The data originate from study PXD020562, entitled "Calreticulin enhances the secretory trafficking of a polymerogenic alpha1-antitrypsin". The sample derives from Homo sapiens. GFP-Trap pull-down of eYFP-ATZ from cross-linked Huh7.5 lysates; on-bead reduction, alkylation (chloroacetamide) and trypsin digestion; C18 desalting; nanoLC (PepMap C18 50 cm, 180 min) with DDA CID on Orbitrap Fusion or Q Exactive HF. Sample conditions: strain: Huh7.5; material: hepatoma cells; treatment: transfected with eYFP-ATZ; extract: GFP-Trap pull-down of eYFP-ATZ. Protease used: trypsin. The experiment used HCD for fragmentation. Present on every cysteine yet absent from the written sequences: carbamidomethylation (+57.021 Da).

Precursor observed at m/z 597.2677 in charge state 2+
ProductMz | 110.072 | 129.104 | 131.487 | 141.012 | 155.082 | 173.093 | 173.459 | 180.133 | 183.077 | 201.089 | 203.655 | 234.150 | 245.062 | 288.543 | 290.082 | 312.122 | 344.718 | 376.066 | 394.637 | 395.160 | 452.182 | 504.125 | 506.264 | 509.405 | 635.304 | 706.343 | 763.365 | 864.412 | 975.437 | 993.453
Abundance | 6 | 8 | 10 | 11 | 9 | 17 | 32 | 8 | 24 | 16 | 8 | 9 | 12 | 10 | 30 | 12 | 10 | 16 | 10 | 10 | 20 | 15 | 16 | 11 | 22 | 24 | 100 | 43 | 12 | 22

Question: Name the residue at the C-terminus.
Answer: Lysine (K)

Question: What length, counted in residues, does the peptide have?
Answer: The peptide has 12 residues.

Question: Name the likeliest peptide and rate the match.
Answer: EAETGAENASSK
P(correct): 0.99

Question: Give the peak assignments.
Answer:
- y_2 +SK, 234.150
- y_5 +NAS, 506.264
- y_6 +E, 635.304
- y_7 +A, 706.343
- y_8 +G, 763.365
- y_9 +T, 864.412
- y_10 +E, 993.453
- b_2 +EA, 201.089
- y_1-H2O, 129.104
- y_10-H2O, 975.437
- b_2-H2O, 183.077
- b_3-H2O, 312.122
- a_2, 173.093